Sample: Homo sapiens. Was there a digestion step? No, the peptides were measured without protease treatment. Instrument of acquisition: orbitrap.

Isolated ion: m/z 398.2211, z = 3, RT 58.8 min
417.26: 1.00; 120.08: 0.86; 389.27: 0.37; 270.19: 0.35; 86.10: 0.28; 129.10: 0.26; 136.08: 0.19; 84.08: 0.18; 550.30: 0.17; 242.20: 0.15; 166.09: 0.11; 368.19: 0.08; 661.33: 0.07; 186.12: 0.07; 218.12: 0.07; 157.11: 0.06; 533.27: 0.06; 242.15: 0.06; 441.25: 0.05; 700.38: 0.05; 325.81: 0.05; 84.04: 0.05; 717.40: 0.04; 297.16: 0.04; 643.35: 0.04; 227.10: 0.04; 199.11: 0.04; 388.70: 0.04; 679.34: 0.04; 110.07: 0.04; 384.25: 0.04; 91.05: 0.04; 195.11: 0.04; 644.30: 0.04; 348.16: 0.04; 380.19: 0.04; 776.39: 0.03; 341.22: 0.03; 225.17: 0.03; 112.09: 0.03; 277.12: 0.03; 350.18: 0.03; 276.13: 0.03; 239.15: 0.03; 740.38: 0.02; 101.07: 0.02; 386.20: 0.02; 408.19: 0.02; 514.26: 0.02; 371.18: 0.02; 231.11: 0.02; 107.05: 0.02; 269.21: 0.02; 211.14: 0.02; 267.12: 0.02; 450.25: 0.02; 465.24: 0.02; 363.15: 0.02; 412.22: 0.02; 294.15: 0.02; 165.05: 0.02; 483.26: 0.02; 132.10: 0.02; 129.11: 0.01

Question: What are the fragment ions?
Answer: 166.09 is y1+ +F; 294.15 is y2+ +Q; 550.30 is y5+ +GKA; 679.34 is y6+ +E; 776.39 is y7+ +P; 388.70 is y7++; 270.19 is b2+ +RI; 417.26 is b3+ +F; 643.35 is b5+ +PE; 700.38 is b6+ +G; 450.25 is b8++ +KA; 276.13 is y2-H2O+; 277.12 is y2-NH3+; 348.16 is y3-NH3+; 533.27 is y5-NH3+; 661.33 is y6-H2O+; 380.19 is y7-NH3++; 441.25 is b8-H2O++; 129.11 is a1+; 242.20 is a2+; 389.27 is a3+; 186.12 is internal-GK; 199.11 is internal-PE-CO; 227.10 is internal-PE; 386.20 is internal-EGKA; 412.22 is internal-PEGK; 483.26 is internal-PEGKA; 84.04 is Imm-E-H2O; 84.08 is Imm-K-NH3; 86.10 is Imm-L/I; 101.07 is Imm-Q; 112.09 is Imm-R-NH3; 120.08 is Imm-F

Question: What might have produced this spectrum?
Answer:
1. RIFPEGKAQF (99%)

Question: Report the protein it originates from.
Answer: Egl nine homolog 1 (EGLN1, Q9GZT9), residues 344 to 353.

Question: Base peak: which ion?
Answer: The identity of the m/z 417.26 peak is b3+: the first 3 residues (RIF), charge 1+.

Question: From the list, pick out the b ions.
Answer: b2, b3, b5, b6 and b8.